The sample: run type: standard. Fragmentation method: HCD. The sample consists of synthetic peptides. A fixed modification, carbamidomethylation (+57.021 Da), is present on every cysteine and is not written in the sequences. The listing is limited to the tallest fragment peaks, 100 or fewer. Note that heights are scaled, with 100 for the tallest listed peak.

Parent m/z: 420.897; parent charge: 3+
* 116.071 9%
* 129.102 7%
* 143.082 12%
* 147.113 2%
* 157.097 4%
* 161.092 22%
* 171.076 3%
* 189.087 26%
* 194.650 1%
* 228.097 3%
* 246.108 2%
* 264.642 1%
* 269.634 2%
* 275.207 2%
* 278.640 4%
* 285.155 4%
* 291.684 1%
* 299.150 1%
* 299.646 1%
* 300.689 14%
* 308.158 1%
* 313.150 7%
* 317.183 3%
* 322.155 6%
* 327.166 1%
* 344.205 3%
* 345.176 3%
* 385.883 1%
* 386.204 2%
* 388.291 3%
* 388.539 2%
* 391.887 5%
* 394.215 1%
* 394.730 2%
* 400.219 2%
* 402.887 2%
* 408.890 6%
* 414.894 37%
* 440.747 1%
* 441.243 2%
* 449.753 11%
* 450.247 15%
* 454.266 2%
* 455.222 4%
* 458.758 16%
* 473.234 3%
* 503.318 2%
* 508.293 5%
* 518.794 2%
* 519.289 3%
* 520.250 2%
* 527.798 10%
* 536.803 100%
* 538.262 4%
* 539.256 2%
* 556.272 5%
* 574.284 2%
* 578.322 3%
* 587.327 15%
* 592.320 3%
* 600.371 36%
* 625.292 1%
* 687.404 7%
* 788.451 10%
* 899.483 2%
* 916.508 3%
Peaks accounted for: 147.11 = y1+ +K, 275.21 = y2+ +K, 388.29 = y3+ +L, 194.65 = y3++, 503.32 = y4+ +D, 600.37 = y5+ +P, 300.69 = y5++, 687.40 = y6+ +S, 344.21 = y6++, 788.45 = y7+ +T, 394.73 = y7++, 916.51 = y8+ +Q, 458.76 = y8++, 508.29 = y9++ +V, 536.80 = y10++ +G, 587.33 = y11++ +T, 391.89 = y11+++, 189.09 = b2+ +ST, 246.11 = b3+ +G, 345.18 = b4+ +V, 473.23 = b5+ +Q, 574.28 = b6+ +T, 129.10 = y1-H2O+, 291.68 = y5-H2O++, 899.48 = y8-NH3+, 449.75 = y8-H2O++, 450.25 = y8-NH3++, 527.80 = y10-H2O++, 578.32 = y11-H2O++, 171.08 = b2-H2O+, 228.10 = b3-H2O+, 327.17 = b4-H2O+, 455.22 = b5-H2O+, 556.27 = b6-H2O+, 161.09 = a2+, 317.18 = a4+, 414.89 = precursor-H2O+++, 157.10 = GV internal, 285.16 = GVQ internal, 386.20 = TGVQ internal, 454.27 = PDLK internal
Peptide matches:
* STGVQTSPDLKK - high
Formula: C53H93N15O20; Calculated monoisotopic mass: 1259.6721 Da; Matched intensity: 84%; Bond coverage: 11 of 11